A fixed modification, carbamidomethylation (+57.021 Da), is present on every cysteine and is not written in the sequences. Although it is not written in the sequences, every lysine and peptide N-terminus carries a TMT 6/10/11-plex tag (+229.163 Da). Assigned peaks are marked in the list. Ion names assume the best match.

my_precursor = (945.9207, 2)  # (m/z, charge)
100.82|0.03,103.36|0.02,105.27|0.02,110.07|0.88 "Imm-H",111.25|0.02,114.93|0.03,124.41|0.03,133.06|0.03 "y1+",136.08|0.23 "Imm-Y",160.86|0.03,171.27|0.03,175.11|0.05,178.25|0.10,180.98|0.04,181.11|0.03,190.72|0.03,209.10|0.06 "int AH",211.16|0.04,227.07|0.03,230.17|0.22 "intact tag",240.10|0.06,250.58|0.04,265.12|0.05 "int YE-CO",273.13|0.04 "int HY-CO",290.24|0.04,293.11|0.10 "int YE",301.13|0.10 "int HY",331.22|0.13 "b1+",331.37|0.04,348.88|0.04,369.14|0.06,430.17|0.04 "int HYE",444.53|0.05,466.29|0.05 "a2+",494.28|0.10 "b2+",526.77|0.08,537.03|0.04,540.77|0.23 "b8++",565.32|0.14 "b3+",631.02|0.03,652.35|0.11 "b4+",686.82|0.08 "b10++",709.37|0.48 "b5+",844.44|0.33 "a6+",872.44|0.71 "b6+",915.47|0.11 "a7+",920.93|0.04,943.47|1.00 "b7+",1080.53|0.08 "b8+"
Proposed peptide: TYASGYAHYEEQEN, probability 99%
Modified residues: only the fixed ones | Formula: C80[13C]4H116N19[15N]O30 | Backbone bonds with an ion: 10 of 13 | Measured neutral mass: 1889.827 Da | Stretches of unproven order: Y9-E10, E11-E13

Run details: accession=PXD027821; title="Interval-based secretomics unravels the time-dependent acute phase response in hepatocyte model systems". Organism of origin: Homo sapiens. The sample: material: secretome (cell culture supernatant). The proteins were cleaved with trypsin. These spectra were measured on Q Exactive.